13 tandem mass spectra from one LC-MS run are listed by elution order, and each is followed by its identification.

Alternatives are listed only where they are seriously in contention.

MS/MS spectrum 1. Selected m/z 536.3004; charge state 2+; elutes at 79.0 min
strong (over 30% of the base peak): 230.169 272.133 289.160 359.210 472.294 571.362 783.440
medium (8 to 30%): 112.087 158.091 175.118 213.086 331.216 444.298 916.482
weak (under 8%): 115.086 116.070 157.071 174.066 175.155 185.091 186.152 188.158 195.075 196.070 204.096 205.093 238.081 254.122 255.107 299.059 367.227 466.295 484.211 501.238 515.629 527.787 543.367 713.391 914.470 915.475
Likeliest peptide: [+229.1629]-ELVPDNR
Est. probability: 0.99
Peak annotations: 175.12 y1, 289.16 y2, 501.24 y4, 713.39 y6, 359.21 b1, 472.29 b2, 571.36 b3, 783.44 b5, 158.09 y1-NH3, 272.13 y2-NH3, 484.21 y4-NH3, 331.22 a1, 444.30 a2, 543.37 a3, 527.79 p-NH3^2, 185.09 int PD-CO, 213.09 int PD, 112.09 immonium R-NH3, 230.17 tag ion

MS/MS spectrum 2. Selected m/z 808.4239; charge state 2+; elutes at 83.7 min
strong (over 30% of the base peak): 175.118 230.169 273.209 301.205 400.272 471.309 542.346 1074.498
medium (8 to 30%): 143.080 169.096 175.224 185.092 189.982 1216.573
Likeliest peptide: [+229.1629]-AVAAPATTAAEEER
Est. probability: 0.90
Peak annotations: 175.12 y1, 1074.50 y10, 1216.57 y12, 301.21 b1, 400.27 b2, 471.31 b3, 542.35 b4, 273.21 a1, 143.08 int AA, 169.10 int AP, 230.17 tag ion

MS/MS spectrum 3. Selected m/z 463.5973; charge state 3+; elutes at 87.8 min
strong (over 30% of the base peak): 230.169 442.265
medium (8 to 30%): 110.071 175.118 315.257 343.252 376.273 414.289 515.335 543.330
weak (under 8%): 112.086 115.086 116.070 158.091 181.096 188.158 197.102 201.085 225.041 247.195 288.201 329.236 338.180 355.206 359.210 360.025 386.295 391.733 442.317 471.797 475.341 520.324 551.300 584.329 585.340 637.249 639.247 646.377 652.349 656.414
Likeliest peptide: [+229.1629]-LAELTGRPM[+15.9949]R
Est. probability: 0.98
Peak annotations: 175.12 y1, 343.25 b1, 414.29 b2, 543.33 b3, 656.41 b4, 158.09 y1-NH3, 355.21 y3-CH4SO, 315.26 a1, 386.30 a2, 515.34 a3, 442.27 p-CH4SO^3, 112.09 immonium R-NH3, 230.17 tag ion

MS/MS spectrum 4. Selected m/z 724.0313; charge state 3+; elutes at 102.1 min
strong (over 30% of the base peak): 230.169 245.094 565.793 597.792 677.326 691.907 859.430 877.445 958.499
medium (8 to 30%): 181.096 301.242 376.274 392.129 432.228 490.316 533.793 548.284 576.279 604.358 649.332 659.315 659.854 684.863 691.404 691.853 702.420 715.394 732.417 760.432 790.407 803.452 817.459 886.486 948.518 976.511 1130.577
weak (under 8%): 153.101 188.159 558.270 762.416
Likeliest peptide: [+229.1629]-SDGSTISVPM[+15.9949]M[+15.9949]AQNNK[+229.1629]
Est. probability: 0.99
Peak annotations: 376.27 y1, 490.32 y2, 604.36 y3, 732.42 y4, 803.45 y5, 597.79 y8^2, 432.23 b2, 576.28 b4, 677.33 b5, 790.41 b6, 877.45 b7, 976.51 b8, 715.39 y4-NH3, 886.49 y6-CH4SO, 1130.58 y8-CH4SO, 565.79 y8-CH4SO^2, 558.27 b4-H2O, 659.32 b5-H2O, 859.43 b7-H2O, 958.50 b8-H2O, 548.28 a4, 649.33 a5, 762.42 a6, 948.52 a8, 245.09 int PM[+15.9949], 392.13 int PM[+15.9949]M[+15.9949], 230.17 tag ion

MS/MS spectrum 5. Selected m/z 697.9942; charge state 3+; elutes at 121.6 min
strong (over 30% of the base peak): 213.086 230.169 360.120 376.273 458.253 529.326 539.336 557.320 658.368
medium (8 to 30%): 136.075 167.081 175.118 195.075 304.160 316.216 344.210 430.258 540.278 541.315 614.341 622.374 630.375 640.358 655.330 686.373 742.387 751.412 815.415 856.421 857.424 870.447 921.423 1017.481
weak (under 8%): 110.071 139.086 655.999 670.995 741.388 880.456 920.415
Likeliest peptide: [+229.1629]-NNVTPDM[+15.9949]MEEM[+15.9949]YK[+229.1629]
Est. probability: 0.95
Peak annotations: 376.27 y1, 539.34 y2, 686.37 y3, 815.42 y4, 344.21 b1, 458.25 b2, 557.32 b3, 658.37 b4, 870.45 b6, 1017.48 b7, 622.37 y3-CH4SO, 751.41 y4-CH4SO, 880.46 y5-CH4SO, 640.36 b4-H2O, 316.22 a1, 430.26 a2, 529.33 a3, 630.38 a4, 213.09 int PD, 360.12 int PDM[+15.9949], 136.08 immonium Y, 230.17 tag ion

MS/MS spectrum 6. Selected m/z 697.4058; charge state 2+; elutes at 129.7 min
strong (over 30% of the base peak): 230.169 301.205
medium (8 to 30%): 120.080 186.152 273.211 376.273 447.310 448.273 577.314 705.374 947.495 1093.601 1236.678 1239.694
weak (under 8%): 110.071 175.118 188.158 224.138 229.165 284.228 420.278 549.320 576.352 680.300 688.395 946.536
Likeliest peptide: [+229.1629]-AFEQLEAK[+229.1629]
Est. probability: 0.99
Peak annotations: 376.27 y1, 447.31 y2, 576.35 y3, 946.54 y6, 1093.60 y7, 301.21 b1, 448.27 b2, 577.31 b3, 705.37 b4, 947.50 b6, 273.21 a1, 420.28 a2, 549.32 a3, 688.40 p-H2O^2, 120.08 immonium F, 230.17 tag ion

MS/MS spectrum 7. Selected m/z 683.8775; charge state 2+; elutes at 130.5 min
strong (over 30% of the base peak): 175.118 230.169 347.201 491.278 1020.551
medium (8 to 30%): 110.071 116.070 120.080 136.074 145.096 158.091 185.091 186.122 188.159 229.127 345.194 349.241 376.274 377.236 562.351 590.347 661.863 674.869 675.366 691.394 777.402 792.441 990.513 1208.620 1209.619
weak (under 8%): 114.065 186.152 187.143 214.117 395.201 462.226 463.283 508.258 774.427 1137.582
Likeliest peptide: [+229.1629]-FNVTTIDTAR
Est. probability: 0.99
Peak annotations: 175.12 y1, 347.20 y3, 462.23 y4, 777.40 y7, 990.51 y9, 377.24 b1, 491.28 b2, 590.35 b3, 691.39 b4, 792.44 b5, 1020.55 b7, 158.09 y1-NH3, 229.13 y2-NH3, 774.43 b5-H2O, 349.24 a1, 463.28 a2, 562.35 a3, 674.87 p-H2O^2, 675.37 p-NH3^2, 186.12 int NV-CO, 214.12 int NV, 120.08 immonium F, 230.17 tag ion

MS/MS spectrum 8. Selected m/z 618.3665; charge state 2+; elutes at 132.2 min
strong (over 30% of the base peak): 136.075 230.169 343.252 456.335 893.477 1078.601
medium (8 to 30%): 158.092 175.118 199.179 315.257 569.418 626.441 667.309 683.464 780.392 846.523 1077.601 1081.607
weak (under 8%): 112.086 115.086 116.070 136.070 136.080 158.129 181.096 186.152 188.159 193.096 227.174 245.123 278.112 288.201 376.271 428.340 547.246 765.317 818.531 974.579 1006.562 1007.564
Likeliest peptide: [+229.1629]-ILLGGYQSR
Est. probability: 0.99
Peak annotations: 175.12 y1, 667.31 y6, 780.39 y7, 893.48 y8, 343.25 b1, 456.34 b2, 569.42 b3, 626.44 b4, 683.46 b5, 846.52 b6, 974.58 b7, 158.09 y1-NH3, 245.12 y2-NH3, 315.26 a1, 428.34 a2, 818.53 a6, 199.18 int LL-CO, 227.17 int LL, 278.11 int GGY, 112.09 immonium R-NH3, 136.08 immonium Y, 230.17 tag ion

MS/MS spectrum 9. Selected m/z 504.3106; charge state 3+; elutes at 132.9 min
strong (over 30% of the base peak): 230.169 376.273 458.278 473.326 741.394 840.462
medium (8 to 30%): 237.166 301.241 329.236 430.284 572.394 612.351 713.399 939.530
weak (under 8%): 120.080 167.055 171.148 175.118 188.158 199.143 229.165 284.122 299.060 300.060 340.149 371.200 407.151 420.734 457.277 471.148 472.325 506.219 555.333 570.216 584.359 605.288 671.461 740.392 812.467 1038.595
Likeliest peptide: [+229.1629]-VEPGEVVVPK[+229.1629]
Est. probability: 0.99
Peak annotations: 376.27 y1, 473.33 y2, 237.17 y2^2, 572.39 y3, 671.46 y4, 329.24 b1, 458.28 b2, 555.33 b3, 612.35 b4, 741.39 b5, 840.46 b6, 939.53 b7, 1038.60 b8, 301.24 a1, 430.28 a2, 584.36 a4, 713.40 a5, 812.47 a6, 171.15 int VV-CO, 199.14 int VV, 284.12 int EPG, 230.17 tag ion

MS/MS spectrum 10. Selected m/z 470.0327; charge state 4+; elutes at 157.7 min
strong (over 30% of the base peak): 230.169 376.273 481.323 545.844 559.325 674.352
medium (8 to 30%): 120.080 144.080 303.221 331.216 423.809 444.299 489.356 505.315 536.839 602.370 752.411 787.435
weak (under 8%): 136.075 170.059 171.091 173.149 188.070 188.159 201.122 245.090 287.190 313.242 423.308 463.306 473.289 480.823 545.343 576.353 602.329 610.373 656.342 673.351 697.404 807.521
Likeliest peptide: [+229.1629]-TIDDLEDK[+229.1629]LK[+229.1629]
Est. probability: 0.99
Peak annotations: 376.27 y1, 489.36 y2, 423.81 y3^2, 481.32 y4^2, 545.84 y5^2, 331.22 b1, 444.30 b2, 559.33 b3, 674.35 b4, 787.44 b5, 536.84 y5-H2O^2, 656.34 b4-H2O, 303.22 a1, 473.29 int DK[+229.1629], 602.33 int EDK[+229.1629], 230.17 tag ion

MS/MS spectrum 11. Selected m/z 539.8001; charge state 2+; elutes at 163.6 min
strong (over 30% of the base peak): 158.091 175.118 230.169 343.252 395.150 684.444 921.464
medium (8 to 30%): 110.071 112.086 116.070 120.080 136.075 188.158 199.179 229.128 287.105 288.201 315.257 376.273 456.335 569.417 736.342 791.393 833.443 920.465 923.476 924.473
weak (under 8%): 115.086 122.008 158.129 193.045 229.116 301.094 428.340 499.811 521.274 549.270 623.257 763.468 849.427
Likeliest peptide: [+229.1629]-LILDC[+45.9877]AR
Est. probability: 0.98
Peak annotations: 175.12 y1, 395.15 y3, 623.26 y5, 736.34 y6, 343.25 b1, 456.34 b2, 569.42 b3, 684.44 b4, 833.44 b5, 158.09 y1-NH3, 229.13 y2-NH3, 315.26 a1, 428.34 a2, 229.12 int LD, 112.09 immonium R-NH3, 230.17 tag ion

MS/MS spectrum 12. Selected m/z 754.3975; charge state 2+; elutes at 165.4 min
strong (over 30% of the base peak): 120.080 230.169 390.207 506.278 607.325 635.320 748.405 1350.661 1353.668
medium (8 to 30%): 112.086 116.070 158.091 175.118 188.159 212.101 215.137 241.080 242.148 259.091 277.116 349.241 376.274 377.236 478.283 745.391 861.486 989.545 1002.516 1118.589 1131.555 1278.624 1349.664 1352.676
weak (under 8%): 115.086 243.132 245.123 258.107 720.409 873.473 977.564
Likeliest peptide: [+229.1629]-FEEILQEAGSR
Est. probability: 0.99
Peak annotations: 175.12 y1, 390.21 y4, 873.47 y8, 1002.52 y9, 1131.56 y10, 377.24 b1, 506.28 b2, 635.32 b3, 748.41 b4, 861.49 b5, 989.55 b6, 1118.59 b7, 158.09 y1-NH3, 245.12 y2-NH3, 349.24 a1, 478.28 a2, 607.33 a3, 720.41 a4, 745.39 p-H2O^2, 215.14 int EI-CO, 241.08 int EE-H2O, 242.15 int LQ, 243.13 int EI, 258.11 int QE, 259.09 int EE, 112.09 immonium R-NH3, 120.08 immonium F, 230.17 tag ion

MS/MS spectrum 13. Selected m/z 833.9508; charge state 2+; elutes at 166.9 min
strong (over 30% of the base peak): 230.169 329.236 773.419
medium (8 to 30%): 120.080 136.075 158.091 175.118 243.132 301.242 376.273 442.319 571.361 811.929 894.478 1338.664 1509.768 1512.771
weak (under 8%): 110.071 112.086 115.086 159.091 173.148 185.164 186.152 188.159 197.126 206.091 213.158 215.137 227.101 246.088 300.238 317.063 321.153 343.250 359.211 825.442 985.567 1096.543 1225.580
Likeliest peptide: [+229.1629]-VLESDLVMNVYR
Est. probability: 0.99
Peak annotations: 175.12 y1, 894.48 y7, 1096.54 y9, 1225.58 y10, 1338.66 y11, 329.24 b1, 442.32 b2, 571.36 b3, 773.42 b5, 985.57 b7, 158.09 y1-NH3, 321.15 y2-NH3, 301.24 a1, 825.44 p-NH3^2, 185.16 int LV-CO, 213.16 int LV, 215.14 int LE-CO, 243.13 int LE, 246.09 int MN, 112.09 immonium R-NH3, 136.08 immonium Y, 230.17 tag ion

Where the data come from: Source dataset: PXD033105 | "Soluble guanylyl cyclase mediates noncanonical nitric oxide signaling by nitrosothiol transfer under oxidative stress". The study's record names Mus musculus and Rattus norvegicus. The protein sample was treated with trypsin for digestion. Note that the instrument was Q Exactive HF.